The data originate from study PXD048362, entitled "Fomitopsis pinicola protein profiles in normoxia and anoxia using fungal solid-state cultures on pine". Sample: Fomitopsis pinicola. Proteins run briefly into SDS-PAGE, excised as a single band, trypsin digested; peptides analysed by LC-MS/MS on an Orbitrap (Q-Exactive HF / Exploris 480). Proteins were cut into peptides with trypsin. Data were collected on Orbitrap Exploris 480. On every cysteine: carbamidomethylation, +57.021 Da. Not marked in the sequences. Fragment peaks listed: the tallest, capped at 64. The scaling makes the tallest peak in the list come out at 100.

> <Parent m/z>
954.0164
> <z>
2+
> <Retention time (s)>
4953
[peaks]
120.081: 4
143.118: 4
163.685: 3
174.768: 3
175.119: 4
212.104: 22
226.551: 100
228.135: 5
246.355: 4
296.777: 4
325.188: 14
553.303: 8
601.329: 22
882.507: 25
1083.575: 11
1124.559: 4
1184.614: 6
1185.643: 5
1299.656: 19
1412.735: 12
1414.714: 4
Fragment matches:
- y_1, 175.119
- y_5, 601.329
- y_8, 882.507
- y_10, 1083.575
- y_11, 1184.614
- y_12, 1299.656
- y_13, 1412.735
- a_2, 143.118
- PNL internal, 325.188
ID: AVPNLLDTSNPALPTLDR (0.90)
Chemical formula: C83H139N23O28 | Calculated mass: 1906.0160 Da | Error: +1.2 ppm | Bonds covered: 7 of 17